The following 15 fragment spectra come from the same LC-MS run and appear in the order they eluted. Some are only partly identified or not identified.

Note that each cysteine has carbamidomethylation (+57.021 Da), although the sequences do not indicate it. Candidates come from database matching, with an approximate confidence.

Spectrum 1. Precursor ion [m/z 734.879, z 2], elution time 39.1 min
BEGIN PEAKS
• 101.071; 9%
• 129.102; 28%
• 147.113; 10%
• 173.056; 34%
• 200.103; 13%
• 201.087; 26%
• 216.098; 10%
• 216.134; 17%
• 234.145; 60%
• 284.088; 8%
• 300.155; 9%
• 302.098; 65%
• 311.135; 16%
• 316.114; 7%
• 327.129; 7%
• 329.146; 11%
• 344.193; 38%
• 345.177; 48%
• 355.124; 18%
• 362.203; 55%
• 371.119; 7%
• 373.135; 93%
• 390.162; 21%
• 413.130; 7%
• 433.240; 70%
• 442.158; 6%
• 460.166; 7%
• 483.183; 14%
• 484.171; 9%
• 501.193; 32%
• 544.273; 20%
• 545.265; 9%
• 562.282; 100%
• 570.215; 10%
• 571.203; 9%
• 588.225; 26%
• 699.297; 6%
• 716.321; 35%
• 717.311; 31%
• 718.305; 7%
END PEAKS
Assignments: 129.102 is y1-H2O, 216.134 is b2, 147.113 is y1, 545.265 is y10-NH3^2
Possible sequences:
* SKFSDLHHLEGAK	about even, 50%
Neutral mass: 1467.743 Da

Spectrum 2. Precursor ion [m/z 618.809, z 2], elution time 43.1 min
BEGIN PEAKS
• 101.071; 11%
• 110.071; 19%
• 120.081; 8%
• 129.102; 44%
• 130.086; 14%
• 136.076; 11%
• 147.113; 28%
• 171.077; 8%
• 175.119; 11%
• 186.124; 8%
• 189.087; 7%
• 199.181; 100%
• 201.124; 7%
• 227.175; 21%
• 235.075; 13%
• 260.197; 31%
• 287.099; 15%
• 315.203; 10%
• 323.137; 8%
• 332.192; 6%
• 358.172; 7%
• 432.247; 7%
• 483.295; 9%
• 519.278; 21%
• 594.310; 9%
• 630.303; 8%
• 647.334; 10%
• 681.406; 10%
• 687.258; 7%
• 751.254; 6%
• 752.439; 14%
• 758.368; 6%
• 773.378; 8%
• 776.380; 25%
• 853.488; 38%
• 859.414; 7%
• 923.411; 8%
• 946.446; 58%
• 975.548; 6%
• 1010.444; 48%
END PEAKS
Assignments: 199.181 is a2, 946.446 is y9-CH4SO, 1010.444 is y9, 129.102 is y1-H2O, 260.197 is y2, 147.113 is y1, 776.380 is y7, 227.175 is b2, 519.278 is y5, 130.086 is y1-NH3, 235.075 is internal-SM(ox), 101.071 is immonium Q, 647.334 is y6, 630.303 is y6-NH3, 923.411 is y8, 201.124 is internal-IS, 859.414 is y8-CH4SO, 432.247 is y4, 758.368 is y7-H2O
Possible sequences:
* IISM(ox)EQSGDIK	almost certain, 99%
Elemental formula: C51H89N13O20S; Calculated monoisotopic mass: 1235.6068 Da; Neutral mass: 1235.603 Da

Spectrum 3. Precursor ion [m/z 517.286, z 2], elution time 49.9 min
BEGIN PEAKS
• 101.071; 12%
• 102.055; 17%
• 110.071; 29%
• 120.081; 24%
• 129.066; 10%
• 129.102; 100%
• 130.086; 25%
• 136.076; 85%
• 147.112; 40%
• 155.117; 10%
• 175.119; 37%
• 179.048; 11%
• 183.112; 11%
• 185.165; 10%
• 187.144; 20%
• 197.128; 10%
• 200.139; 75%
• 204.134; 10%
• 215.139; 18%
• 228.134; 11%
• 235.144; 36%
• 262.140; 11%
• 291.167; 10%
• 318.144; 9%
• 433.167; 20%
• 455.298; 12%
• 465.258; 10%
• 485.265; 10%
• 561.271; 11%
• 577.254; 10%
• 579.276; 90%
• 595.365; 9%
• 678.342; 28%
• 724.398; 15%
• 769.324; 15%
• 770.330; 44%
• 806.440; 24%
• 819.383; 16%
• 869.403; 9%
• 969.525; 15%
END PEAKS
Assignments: 129.102 is y1-H2O, 579.276 is y5, 136.076 is immonium Y, 200.139 is a2, 147.112 is y1, 678.342 is y6, 130.086 is y1-NH3, 806.440 is y7, 455.298 is b4, 228.134 is b2, 262.140 is y2, 561.271 is y5-H2O, 197.128 is internal-VP, 318.144 is internal-PGY
Possible sequences:
* NIKVPGYDK	almost certain, 99%
Elemental formula: C47H76N12O14; Calculated monoisotopic mass: 1032.5604 Da; Protein match: methylmalonate-semialdehyde dehydrogenase (CoA acylating) (DPMN_094828, A0A9D4L5R8); Neutral mass: 1032.557 Da

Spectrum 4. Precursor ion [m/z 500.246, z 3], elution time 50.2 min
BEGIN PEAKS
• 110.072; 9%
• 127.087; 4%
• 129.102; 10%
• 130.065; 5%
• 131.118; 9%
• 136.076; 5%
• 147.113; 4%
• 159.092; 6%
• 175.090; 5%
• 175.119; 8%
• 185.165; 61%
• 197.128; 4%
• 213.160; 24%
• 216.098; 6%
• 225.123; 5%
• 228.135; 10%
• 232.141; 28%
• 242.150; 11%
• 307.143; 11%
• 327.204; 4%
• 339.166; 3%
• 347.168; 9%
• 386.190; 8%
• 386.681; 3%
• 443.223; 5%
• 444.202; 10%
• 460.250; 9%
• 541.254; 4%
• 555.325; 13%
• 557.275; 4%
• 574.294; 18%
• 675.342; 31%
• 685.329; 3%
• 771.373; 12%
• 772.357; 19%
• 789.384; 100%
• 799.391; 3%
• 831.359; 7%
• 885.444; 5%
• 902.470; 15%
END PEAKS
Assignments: 242.150 is b2, 307.143 is y2, 444.202 is y3, 129.102 is y1-H2O, 110.072 is immonium H, 831.359 is y6, 225.123 is b2-NH3, 147.113 is y1
Possible sequences:
* LQINAQNCIHCK	highly likely, 90%
Elemental formula: C61H103N21O19S2; Calculated monoisotopic mass: 1497.7181 Da; Protein match: Electron transfer flavoprotein-ubiquinone oxidoreductase (DPMN_116365, A0A9D4KPP5); Neutral mass: 1497.716 Da

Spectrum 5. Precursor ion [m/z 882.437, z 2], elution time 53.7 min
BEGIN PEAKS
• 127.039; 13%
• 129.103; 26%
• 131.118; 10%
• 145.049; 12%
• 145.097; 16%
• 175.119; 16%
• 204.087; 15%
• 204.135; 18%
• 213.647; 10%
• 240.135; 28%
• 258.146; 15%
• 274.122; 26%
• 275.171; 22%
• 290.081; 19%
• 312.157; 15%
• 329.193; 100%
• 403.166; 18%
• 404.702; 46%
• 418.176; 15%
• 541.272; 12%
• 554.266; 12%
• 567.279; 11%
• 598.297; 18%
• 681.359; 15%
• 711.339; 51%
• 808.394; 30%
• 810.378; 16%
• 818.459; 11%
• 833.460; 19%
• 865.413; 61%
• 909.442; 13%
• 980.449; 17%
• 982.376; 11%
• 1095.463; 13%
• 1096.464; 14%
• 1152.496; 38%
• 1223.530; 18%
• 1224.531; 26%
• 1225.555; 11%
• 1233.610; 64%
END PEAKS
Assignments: 1233.610 is y11, 129.103 is y1-H2O, 274.122 is b2, 275.171 is y3, 403.166 is b3, 204.135 is y2, 418.176 is internal-CEK, 681.359 is y12^2, 258.146 is y3-NH3, 909.442 is y8, 567.279 is y5
Possible sequences:
* ICEKPQVVNEYEAGK	almost certain, 99%
Elemental formula: C76H122N20O26S; Calculated monoisotopic mass: 1762.8560 Da; Protein match: HTH cro/C1-type domain-containing protein (DPMN_080740, A0A9D3YRI7); Neutral mass: 1762.859 Da

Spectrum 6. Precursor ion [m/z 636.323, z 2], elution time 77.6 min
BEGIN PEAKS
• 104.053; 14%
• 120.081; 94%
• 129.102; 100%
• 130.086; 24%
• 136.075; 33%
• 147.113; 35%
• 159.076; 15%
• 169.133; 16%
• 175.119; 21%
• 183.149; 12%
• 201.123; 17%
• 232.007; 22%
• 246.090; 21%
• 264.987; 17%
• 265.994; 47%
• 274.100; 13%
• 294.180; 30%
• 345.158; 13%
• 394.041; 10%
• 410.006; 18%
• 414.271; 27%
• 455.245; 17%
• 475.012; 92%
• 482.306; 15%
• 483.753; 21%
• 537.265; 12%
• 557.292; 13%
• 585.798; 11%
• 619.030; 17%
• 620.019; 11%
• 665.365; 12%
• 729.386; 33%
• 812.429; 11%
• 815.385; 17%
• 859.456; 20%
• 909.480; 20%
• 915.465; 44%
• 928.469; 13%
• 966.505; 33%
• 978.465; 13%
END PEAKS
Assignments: 129.102 is y1-H2O, 120.081 is immonium F, 147.113 is y1, 966.505 is y8, 294.180 is y2, 130.086 is y1-NH3, 483.753 is y8^2, 909.480 is y7, 455.245 is y7^2, 159.076 is b2, 557.292 is y9^2, 345.158 is b4-H2O, 978.465 is b9, 665.365 is y5, 537.265 is y4, 812.429 is y6, 585.798 is y10^2
Possible sequences:
* TGFGPFKNEFK	almost certain, 99%
Elemental formula: C61H86N14O16; Calculated monoisotopic mass: 1270.6346 Da; Protein match: Phytanoyl-CoA dioxygenase (DPMN_145385, A0A9D4F5X2); Neutral mass: 1270.631 Da

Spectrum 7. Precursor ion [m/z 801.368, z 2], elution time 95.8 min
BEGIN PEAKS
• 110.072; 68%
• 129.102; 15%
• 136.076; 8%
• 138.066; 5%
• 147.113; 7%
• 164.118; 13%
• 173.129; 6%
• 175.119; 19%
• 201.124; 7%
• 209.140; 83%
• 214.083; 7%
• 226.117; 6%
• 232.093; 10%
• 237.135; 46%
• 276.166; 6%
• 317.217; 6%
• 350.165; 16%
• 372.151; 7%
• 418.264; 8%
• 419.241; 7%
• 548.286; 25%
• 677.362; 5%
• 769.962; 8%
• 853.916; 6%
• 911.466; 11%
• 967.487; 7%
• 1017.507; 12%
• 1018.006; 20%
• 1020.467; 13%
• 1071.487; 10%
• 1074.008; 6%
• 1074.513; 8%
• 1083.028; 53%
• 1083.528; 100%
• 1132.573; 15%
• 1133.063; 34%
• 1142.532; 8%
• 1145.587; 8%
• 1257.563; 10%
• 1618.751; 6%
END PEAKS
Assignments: 129.102 is y1-H2O, 911.466 is y8, 232.093 is b3, 1071.487 is y9, 1257.563 is y11, 1142.532 is y10, 418.264 is y4, 214.083 is b3-H2O, 147.113 is y1, 317.217 is y3, 677.362 is y6
Possible sequences:
* SGSLDACSFCVTGLK	highly likely, 90%
Elemental formula: C66H108N18O24S2; Calculated monoisotopic mass: 1600.7225 Da; Protein match: Dynein heavy chain (DPMN_092971, A0A9D4L4Y1); Neutral mass: 1600.721 Da

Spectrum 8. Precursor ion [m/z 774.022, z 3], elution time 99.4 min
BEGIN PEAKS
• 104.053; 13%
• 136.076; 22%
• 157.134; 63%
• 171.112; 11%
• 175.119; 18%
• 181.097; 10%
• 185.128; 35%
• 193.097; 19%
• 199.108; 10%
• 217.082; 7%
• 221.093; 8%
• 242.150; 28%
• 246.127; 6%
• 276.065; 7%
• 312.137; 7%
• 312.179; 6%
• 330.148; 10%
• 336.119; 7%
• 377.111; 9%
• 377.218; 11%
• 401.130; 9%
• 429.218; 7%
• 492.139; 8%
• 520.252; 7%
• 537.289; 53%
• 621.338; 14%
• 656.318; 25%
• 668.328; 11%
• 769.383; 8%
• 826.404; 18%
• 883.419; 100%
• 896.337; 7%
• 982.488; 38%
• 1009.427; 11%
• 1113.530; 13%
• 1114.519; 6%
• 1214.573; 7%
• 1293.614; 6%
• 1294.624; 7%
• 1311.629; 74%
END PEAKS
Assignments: 883.419 is y8, 1311.629 is y12, 157.134 is a2, 537.289 is y4, 982.488 is y9, 185.128 is b2, 242.150 is b3, 656.318 is y12^2, 136.076 is immonium Y, 193.097 is internal-GY-CO, 826.404 is y7, 175.119 is y1, 104.053 is immonium M, 1113.530 is y10, 668.328 is y5, 171.112 is internal-LG, 1009.427 is b9, 199.108 is internal-PT, 330.148 is internal-PTM, 181.097 is internal-PT-H2O, 377.111 is internal-TDC, 221.093 is internal-GY, 492.139 is internal-DTDC, 769.383 is y6, 1214.573 is y11, 276.065 is internal-DC, 312.137 is internal-PTM-H2O, 217.082 is internal-DT, 1294.624 is y12-H2O+i, 429.218 is internal-PTMV, 896.337 is b8, 336.119 is internal-GYD, 1293.614 is y12-H2O, 312.179 is y2
Possible sequences:
* ALGYDTDCIPTMVGGTMPQHR	almost certain, 99%
Elemental formula: C97H154N28O32S3; Calculated monoisotopic mass: 2319.0446 Da; Protein match: hydroxyacid-oxoacid transhydrogenase (DPMN_072414, A0A9D3Z8I2); Neutral mass: 2319.044 Da

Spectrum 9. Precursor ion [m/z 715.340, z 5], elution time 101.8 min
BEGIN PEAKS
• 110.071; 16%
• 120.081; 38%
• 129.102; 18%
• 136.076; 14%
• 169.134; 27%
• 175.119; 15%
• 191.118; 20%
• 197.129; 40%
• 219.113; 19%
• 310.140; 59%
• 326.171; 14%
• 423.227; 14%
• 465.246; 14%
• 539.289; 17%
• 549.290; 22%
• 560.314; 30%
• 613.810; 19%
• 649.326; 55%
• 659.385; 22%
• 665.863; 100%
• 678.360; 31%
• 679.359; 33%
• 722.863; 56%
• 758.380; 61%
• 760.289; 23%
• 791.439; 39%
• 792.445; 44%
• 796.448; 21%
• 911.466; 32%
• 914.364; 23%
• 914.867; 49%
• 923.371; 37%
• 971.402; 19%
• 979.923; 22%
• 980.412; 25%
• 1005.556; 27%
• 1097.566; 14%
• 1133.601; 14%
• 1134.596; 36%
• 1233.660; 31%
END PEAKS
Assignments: 758.380 is y14^2, 310.140 is internal-PPD, 722.863 is y13^2, 649.326 is y12^2, 914.867 is b16-NH3^2, 120.081 is immonium F, 923.371 is b16^2, 911.466 is y8, 560.314 is y5, 760.289 is b13-NH3^2, 914.364 is b16-H2O^2, 979.923 is b17^2, 549.290 is y10^2, 659.385 is y6, 796.448 is y7, 191.118 is internal-AF-CO, 971.402 is b17-NH3^2, 613.810 is y11^2, 219.113 is internal-AF, 110.071 is immonium H, 175.119 is y1, 136.076 is immonium Y, 326.171 is internal-PDI, 1097.566 is y10
Possible sequences:
* QQHGHDESYHSTEPPDIVAFAESVDHVSQVAR	highly likely, 90%
Elemental formula: C153H226N46O54; Calculated monoisotopic mass: 3571.6353 Da; Protein match: Probable D-lactate dehydrogenase, mitochondrial (DPMN_171111, A0A9D4IDV7); Neutral mass: 3571.664 Da

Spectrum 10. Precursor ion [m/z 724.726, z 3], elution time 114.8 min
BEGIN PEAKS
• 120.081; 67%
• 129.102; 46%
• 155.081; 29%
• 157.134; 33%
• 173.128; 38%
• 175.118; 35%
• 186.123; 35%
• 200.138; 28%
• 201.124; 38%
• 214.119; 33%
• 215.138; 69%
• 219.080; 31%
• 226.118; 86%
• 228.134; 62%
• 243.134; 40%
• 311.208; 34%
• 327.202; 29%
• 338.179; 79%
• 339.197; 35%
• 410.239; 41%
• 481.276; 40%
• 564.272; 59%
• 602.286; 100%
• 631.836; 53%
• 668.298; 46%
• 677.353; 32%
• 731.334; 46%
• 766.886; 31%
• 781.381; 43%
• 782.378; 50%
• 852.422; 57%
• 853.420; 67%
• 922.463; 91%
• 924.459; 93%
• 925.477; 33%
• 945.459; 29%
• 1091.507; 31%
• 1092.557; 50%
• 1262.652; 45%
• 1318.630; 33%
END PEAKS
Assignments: 129.102 is y1-H2O, 410.239 is b4-H2O, 173.128 is a2, 201.124 is b2, 1318.630 is y11, 1091.507 is y9, 766.886 is y13^2
Possible sequences:
* LSLNVITLNIDSHNVYTQK	about even, 60%
Neutral mass: 2171.156 Da

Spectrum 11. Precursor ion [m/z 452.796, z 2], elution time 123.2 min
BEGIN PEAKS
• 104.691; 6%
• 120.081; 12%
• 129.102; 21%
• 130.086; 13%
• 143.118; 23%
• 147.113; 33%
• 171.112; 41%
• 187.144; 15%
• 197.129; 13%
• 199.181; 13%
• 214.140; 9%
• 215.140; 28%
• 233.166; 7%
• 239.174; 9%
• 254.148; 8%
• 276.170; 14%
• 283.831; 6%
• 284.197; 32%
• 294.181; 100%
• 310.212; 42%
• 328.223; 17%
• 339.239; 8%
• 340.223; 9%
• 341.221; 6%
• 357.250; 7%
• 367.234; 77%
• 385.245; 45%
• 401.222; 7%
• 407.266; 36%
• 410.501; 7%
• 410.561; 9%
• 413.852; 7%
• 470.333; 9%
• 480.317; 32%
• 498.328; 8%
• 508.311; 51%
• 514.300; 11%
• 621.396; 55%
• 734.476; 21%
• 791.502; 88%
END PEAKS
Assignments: 294.181 is y2, 791.502 is y7, 621.396 is y5, 508.311 is y4, 385.245 is internal-GILT, 310.212 is internal-ILT-H2O, 171.112 is b2, 407.266 is y3, 147.113 is y1, 284.197 is b3, 480.317 is b5-H2O, 215.140 is internal-LT, 143.118 is a2, 129.102 is y1-H2O, 734.476 is y6, 328.223 is internal-ILT, 187.144 is internal-LT-CO, 276.170 is y2-H2O, 197.129 is internal-LT-H2O, 130.086 is y1-NH3, 120.081 is immonium F, 470.333 is a5, 498.328 is b5
Possible sequences:
* IGILTIFK	almost certain, 99%
Elemental formula: C45H77N9O10; Calculated monoisotopic mass: 903.5793 Da; Protein match: Maestro heat-like repeat-containing protein family member 1 (DPMN_177843, A0A9D4IM11); Neutral mass: 903.577 Da

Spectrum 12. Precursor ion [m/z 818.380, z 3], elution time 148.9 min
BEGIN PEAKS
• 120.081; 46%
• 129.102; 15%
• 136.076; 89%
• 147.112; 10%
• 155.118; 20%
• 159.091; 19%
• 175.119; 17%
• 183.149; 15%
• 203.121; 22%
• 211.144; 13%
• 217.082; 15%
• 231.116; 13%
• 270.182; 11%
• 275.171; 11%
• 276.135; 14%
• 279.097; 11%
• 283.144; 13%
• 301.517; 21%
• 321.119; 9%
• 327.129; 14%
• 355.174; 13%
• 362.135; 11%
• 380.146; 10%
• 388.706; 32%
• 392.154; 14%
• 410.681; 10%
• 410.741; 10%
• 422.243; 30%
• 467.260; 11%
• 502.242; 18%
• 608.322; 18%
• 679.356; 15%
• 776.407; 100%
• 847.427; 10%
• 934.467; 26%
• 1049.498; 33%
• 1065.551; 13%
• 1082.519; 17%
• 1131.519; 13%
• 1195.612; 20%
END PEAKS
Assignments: 776.407 is y6, 136.076 is immonium Y, 120.081 is immonium F, 1049.498 is y9, 388.706 is y6^2, 422.243 is y3, 934.467 is y8, 203.121 is a2, 159.091 is immonium W, 608.322 is y4, 502.242 is internal-PAWF, 129.102 is y1-H2O, 679.356 is y5, 217.082 is internal-DT, 276.135 is internal-FQ, 231.116 is b2, 355.174 is internal-PAW, 362.135 is internal-YDT-H2O, 279.097 is internal-YD, 275.171 is y2, 270.182 is internal-GLV, 147.112 is y1, 380.146 is internal-YDT
Possible sequences:
* VMSQGLVFYDTYDSAPAWFQK	highly likely, 90%
Elemental formula: C115H161N25O33S; Calculated monoisotopic mass: 2452.1409 Da; Neutral mass: 2452.118 Da

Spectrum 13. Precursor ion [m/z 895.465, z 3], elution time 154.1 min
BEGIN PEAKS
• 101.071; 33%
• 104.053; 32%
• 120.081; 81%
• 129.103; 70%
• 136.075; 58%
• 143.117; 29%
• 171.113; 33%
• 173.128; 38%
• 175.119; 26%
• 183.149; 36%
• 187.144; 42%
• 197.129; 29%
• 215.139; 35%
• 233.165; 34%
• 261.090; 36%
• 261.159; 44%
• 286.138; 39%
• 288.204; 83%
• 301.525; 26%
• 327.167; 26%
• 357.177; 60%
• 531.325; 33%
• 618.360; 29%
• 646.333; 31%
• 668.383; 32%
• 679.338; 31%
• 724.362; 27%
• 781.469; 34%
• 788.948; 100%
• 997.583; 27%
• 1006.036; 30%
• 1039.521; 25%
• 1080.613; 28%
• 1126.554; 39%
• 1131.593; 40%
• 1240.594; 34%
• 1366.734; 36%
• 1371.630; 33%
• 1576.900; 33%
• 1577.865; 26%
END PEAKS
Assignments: 788.948 is y15^2, 120.081 is immonium F, 1366.734 is y13, 781.469 is y7, 531.325 is y5, 101.071 is immonium Q, 171.113 is b2, 668.383 is y6, 104.053 is immonium M, 143.117 is a2, 1080.613 is y10, 175.119 is y1
Possible sequences:
* VAMEMLFTGQPISAQDALLHGLVSR	highly likely, 90%
Elemental formula: C118H194N32O35S2; Calculated monoisotopic mass: 2683.3826 Da; Protein match: Enoyl-CoA hydratase domain-containing protein 3, mitochondrial (DPMN_102642, A0A9D4LKW1); Neutral mass: 2683.373 Da

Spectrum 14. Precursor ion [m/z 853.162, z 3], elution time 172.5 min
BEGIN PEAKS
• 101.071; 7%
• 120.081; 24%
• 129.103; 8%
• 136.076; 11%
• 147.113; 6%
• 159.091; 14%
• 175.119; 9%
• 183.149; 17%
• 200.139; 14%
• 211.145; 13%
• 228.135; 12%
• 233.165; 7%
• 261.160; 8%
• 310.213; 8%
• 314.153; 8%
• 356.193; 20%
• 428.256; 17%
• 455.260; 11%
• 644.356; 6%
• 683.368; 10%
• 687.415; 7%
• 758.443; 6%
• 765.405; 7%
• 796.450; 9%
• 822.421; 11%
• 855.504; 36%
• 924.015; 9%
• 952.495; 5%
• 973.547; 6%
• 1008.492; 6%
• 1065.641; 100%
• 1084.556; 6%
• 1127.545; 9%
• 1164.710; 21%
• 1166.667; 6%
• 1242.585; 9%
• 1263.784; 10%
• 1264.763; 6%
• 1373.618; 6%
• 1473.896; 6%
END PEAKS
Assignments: 1065.641 is y10, 855.504 is y8, 1164.710 is y11, 356.193 is b3, 428.256 is y8^2, 183.149 is internal-PL-CO, 200.139 is a2, 211.145 is internal-PL, 228.135 is b2, 455.260 is b4, 683.368 is b6, 1263.784 is y12, 796.450 is b7, 175.119 is y1, 310.213 is internal-PLV, 687.415 is y6, 101.071 is immonium Q, 1084.556 is b10, 758.443 is y7, 1473.896 is y14, 952.495 is b9-H2O
Possible sequences:
* NLQVLDISSNPLVVPLPAGITQLR	almost certain, 99%
Elemental formula: C115H197N31O34; Calculated monoisotopic mass: 2556.4639 Da; Protein match: Disease resistance R13L4/SHOC-2-like LRR domain-containing protein (DPMN_183038, A0A9D4DFC6); Neutral mass: 2556.464 Da

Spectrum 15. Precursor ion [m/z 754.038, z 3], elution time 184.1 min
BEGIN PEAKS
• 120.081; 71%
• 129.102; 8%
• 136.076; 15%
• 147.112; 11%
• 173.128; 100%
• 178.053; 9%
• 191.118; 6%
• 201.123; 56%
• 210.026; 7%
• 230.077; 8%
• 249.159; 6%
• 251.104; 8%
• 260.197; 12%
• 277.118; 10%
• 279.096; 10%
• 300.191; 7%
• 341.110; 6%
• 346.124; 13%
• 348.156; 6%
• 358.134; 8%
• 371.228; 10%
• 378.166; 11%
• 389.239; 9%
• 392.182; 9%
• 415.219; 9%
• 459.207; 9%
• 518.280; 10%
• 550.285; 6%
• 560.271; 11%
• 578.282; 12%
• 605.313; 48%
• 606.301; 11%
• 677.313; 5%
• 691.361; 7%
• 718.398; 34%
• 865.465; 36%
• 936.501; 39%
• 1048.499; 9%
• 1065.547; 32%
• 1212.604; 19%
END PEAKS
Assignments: 173.128 is a2, 120.081 is immonium F, 201.123 is b2, 605.313 is y5, 936.501 is y8, 865.465 is y7, 718.398 is y6, 1065.547 is y9, 1212.604 is y10, 136.076 is immonium Y, 346.124 is internal-SEE, 260.197 is y2, 578.282 is b5, 560.271 is b5-H2O, 378.166 is internal-VDY, 147.112 is y1, 279.096 is internal-DY, 371.228 is y3-H2O, 518.280 is y4, 277.118 is internal-FE, 389.239 is y3, 415.219 is b4, 392.182 is internal-DYI, 459.207 is internal-LSEE, 1048.499 is b9, 251.104 is internal-DY-CO, 358.134 is internal-DNQ, 129.102 is y1-H2O, 230.077 is internal-DN, 691.361 is b6, 300.191 is b3, 348.156 is internal-FEA, 550.285 is a5
Possible sequences:
* SIVDYIDNQFEAFLSEELK	almost certain, 99%
Elemental formula: C103H154N22O35; Calculated monoisotopic mass: 2259.0947 Da; Protein match: Septin (DPMN_159526, A0A9D4IMX2); Neutral mass: 2259.092 Da

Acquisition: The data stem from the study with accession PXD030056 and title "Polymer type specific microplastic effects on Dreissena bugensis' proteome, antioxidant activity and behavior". The sample originates from Dreissena rostriformis bugensis. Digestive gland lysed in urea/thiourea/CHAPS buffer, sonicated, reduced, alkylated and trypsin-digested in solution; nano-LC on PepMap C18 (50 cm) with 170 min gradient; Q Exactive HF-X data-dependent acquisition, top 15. Sample details: material: digestive gland. The peptides come from proteins digested with trypsin. The instrument in this experiment was Q Exactive HF-X.